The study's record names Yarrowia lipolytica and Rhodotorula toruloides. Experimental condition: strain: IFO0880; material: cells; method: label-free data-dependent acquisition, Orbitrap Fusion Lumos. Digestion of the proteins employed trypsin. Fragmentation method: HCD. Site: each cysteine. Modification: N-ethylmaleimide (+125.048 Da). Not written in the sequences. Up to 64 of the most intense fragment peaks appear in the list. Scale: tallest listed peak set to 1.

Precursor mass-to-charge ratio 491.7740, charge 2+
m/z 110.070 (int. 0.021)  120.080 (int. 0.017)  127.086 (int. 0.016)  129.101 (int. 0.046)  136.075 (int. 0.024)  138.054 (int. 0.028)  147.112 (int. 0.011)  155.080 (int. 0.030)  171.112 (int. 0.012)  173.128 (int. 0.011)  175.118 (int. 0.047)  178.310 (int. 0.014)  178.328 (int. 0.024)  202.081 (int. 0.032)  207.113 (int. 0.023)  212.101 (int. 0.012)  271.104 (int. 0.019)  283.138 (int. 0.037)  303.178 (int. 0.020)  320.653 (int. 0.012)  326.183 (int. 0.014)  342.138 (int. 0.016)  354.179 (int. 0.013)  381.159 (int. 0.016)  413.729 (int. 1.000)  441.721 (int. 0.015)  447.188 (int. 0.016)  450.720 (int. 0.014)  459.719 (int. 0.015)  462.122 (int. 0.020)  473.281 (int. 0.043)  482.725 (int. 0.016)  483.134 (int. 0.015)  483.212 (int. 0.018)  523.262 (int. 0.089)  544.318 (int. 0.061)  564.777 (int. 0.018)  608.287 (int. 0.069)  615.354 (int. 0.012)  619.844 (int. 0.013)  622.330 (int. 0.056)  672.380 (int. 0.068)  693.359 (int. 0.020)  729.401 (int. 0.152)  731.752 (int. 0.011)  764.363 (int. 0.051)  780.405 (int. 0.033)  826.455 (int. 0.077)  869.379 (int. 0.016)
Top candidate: GVPGGAAGLQR
Probability: 99%
Runners-up: nothing close
PTMs: none
Elemental formula: C41H71N15O13
Calculated monoisotopic mass: 981.5356 Da
Share of listed intensity explained: 68%
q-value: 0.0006
Annotated peaks: y9 2+ = 413.73 | y8 = 729.40 | y9 = 826.46 | y7 = 672.38 | y5 = 544.32 | y1 = 175.12 | a2 = 129.10 | y4 = 473.28 | internal PGGA = 283.14 | internal PG = 155.08 | y2 = 303.18 | internal PG-CO = 127.09 | internal PGGAA = 354.18 | internal PGG = 212.10 | internal GL = 171.11 | y6 = 615.35